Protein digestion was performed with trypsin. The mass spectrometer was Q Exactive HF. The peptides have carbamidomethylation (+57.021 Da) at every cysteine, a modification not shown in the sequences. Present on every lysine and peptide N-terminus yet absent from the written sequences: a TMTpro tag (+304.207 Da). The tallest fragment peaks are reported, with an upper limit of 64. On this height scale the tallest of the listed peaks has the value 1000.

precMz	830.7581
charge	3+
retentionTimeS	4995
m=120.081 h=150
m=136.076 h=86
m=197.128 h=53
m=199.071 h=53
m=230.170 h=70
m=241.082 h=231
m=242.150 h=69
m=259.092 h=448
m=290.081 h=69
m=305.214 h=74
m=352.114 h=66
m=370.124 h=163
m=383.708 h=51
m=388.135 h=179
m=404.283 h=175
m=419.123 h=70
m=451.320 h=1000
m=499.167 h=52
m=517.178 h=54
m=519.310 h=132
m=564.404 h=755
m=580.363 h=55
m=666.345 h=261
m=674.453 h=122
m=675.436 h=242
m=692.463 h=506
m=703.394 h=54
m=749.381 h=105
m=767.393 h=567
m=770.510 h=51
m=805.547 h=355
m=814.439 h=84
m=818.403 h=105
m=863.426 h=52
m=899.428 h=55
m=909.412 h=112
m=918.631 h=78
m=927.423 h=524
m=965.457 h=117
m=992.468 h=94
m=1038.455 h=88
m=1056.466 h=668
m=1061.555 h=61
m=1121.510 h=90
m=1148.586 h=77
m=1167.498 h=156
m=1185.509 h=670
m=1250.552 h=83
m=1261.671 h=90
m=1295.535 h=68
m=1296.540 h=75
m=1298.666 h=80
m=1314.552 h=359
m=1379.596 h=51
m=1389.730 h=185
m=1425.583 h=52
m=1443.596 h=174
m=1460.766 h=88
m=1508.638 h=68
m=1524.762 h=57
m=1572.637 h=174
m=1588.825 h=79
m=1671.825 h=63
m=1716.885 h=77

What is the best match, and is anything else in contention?
VDM[+15.9949]TCEEEEELLQLK - very high

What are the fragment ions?
451.320 [y(1)]; 564.404 [y(2)]; 692.463 [y(3)]; 805.547 [y(4)]; 918.631 [y(5)]; 404.283 [b(1)]; 519.310 [b(2)]; 666.345 [b(3)]; 767.393 [b(4)]; 927.423 [b(5)]; 1056.466 [b(6)]; 1185.509 [b(7)]; 1314.552 [b(8)]; 1443.596 [b(9)]; 1572.637 [b(10)]; 674.453 [y(3)-H2O]; 675.436 [y(3)-NH3]; 703.394 [b(4)-CH4SO]; 749.381 [b(4)-H2O]; 863.426 [b(5)-CH4SO]; 909.412 [b(5)-H2O]; 992.468 [b(6)-CH4SO]; 1038.455 [b(6)-H2O]; 1121.510 [b(7)-CH4SO]; 1167.498 [b(7)-H2O]; 1250.552 [b(8)-CH4SO]; 1296.540 [b(8)-H2O]; 1379.596 [b(9)-CH4SO]; 1425.583 [b(9)-H2O]; 1508.638 [b(10)-CH4SO]; 899.428 [a(5)]; 241.082 [int EE-H2O]; 242.150 [int LQ]; 259.092 [int EE]; 290.081 [int CE]; 370.124 [int EEE-H2O]; 388.135 [int EEE]; 419.123 [int CEE]; 517.178 [int EEEE]; 305.214 [whole tag]

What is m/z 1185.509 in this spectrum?
The ion b(7) accounts for m/z 1185.509: the first 7 residues (VDMTCEE), charge 1+.

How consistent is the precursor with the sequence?
The calculated m/z equals 830.7582; accordingly, the error equals -0.1 ppm.

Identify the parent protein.
Peptidyl-prolyl cis-trans isomerase FKBP8 (Fkbp8, Q3B7U9), residues 248 to 262.